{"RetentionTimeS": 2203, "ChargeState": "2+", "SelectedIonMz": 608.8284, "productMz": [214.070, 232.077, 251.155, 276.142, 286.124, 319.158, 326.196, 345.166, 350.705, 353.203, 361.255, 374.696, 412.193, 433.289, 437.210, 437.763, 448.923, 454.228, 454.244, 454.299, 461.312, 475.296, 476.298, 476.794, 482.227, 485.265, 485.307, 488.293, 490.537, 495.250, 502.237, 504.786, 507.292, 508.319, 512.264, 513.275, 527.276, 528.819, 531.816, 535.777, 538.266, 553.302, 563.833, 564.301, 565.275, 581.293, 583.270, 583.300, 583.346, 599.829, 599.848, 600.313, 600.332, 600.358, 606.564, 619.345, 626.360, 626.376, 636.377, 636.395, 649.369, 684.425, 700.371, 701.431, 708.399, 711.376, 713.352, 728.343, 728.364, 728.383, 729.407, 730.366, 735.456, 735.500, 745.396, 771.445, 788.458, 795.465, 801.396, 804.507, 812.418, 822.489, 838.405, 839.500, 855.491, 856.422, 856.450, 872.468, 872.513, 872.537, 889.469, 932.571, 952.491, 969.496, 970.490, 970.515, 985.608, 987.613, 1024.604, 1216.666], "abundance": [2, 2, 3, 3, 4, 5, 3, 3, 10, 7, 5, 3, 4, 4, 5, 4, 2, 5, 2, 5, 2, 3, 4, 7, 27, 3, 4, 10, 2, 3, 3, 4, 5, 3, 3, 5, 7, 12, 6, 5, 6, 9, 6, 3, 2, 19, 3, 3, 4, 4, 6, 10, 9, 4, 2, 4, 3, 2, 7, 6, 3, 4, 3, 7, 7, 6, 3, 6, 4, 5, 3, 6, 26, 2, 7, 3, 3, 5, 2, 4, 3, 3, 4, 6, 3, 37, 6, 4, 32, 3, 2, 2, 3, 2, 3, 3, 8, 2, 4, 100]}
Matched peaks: 361.255 = y3 +LTK | 636.377 = y5 +FQ | 735.456 = y6 +V | 872.513 = y7 +H | 985.608 = y8 +L | 528.819 = y9²⁺ +A | 232.077 = b2 +C[+57.0215]A | 345.166 = b3 +L | 482.227 = b4 +H | 581.293 = b5 +V | 728.364 = b6 +F | 856.422 = b7 +Q | 969.496 = b8 +L | 485.265 = b8²⁺ | 535.777 = b9²⁺ +T | 619.345 = y5-NH3 | 855.491 = y7-NH3 | 214.070 = b2-H2O | 838.405 = b7-H2O | 952.491 = b8-NH3 | 527.276 = b9-NH3²⁺ | 454.228 = a4 | 700.371 = a6 | 599.829 = precursor-H2O²⁺ | 600.313 = precursor-NH3²⁺ | 1216.666 = precursor | 488.293 = int(VFQL) | 512.264 = int(HVFQ)
Peptide: C[+57.0215]ALHVFQLTK - secure
Modifications: carbamidomethylation on C1
Theoretical neutral mass: 1215.6434 Da
Matched intensity: 54%
Backbone bonds with an ion: 9 of 9
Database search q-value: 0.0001
Stretches of unproven order: none

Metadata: The sample comes from Arabidopsis thaliana. Digestion: trypsin. The instrument in this experiment was timsTOF Pro; ions were fragmented by CID.